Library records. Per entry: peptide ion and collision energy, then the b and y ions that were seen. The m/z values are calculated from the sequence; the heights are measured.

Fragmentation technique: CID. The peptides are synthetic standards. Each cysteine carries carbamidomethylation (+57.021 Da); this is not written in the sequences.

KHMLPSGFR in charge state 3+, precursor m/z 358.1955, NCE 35
<pre>
161.5973(1) [y2^2],
175.1190(3) [y1],
190.1080(1) [y3^2],
199.1045(2) [b3^2],
233.6241(4) [y4^2],
255.6465(20) [b4^2],
266.1612(3) [b2],
282.1505(100) [y5^2],
304.1729(8) [b5^2],
322.1874(4) [y2],
338.6925(7) [y6^2],
347.6889(7) [b6^2],
376.1996(1) [b7^2],
379.2088(12) [y3],
397.2016(11) [b3],
404.2127(1) [y7^2],
449.7338(3) [b8^2],
466.2408(15) [y4],
472.7422(21) [y8^2],
510.2857(29) [b4],
563.2936(22) [y5],
607.3384(1) [b5],
676.3777(1) [y6],
694.3705(1) [b6],
751.3920(1) [b7],
807.4182(1) [y7]
</pre>

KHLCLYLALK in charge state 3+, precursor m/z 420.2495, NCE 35
<pre>
147.1128(7) [y1],
166.1206(1) [y3^2],
190.1263(2) [b3^2],
222.6627(5) [y4^2],
260.1969(9) [y2],
266.1612(4) [b2],
270.1416(8) [b4^2],
304.1943(24) [y5^2],
326.6836(20) [b5^2],
331.2340(45) [y3],
360.7364(4) [y6^2],
379.2452(11) [b3],
408.2153(32) [b6^2],
440.7517(16) [y7^2],
444.3181(100) [y4],
464.7573(11) [b7^2],
497.2937(14) [y8^2],
500.2758(14) [b8^2],
539.2759(10) [b4],
556.8179(12) [b9^2],
565.8232(10) [y9^2],
607.3813(71) [y5],
652.3599(12) [b5],
720.4655(18) [y6],
815.4233(5) [b6],
880.4961(2) [y7],
928.5073(1) [b7],
993.5801(1) [y8],
999.5444(3) [b8]
</pre>

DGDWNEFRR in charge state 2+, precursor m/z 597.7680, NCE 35
<pre>
173.0557(1) [b2],
175.1190(1) [y1],
288.0826(1) [b3],
304.1692(1) [y4^2],
331.2201(1) [y2],
361.1906(1) [y5^2],
454.2303(73) [y6^2],
474.1619(1) [b4],
478.2885(4) [y3],
511.7438(3) [y7^2],
540.2545(100) [y8^2],
607.3311(1) [y4],
717.2474(1) [b6],
721.3740(1) [y5],
864.3159(1) [b7],
907.4533(1) [y6],
1020.4170(3) [b8],
1022.4802(1) [y7],
1079.5017(1) [y8]
</pre>

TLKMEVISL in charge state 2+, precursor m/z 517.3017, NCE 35
<pre>
215.1390(8) [b2],
219.1339(36) [y2],
302.1622(1) [b5^2],
332.2180(9) [y3],
343.2340(4) [b3],
351.6964(1) [b6^2],
408.2384(6) [b7^2],
410.2359(1) [y7^2],
431.2864(6) [y4],
451.7544(100) [b8^2],
466.7779(1) [y8^2],
474.2745(36) [b4],
560.3290(13) [y5],
603.3171(7) [b5],
691.3695(3) [y6],
702.3855(19) [b6],
815.4695(59) [b7],
819.4645(17) [y7],
902.5016(24) [b8],
932.5485(1) [y8]
</pre>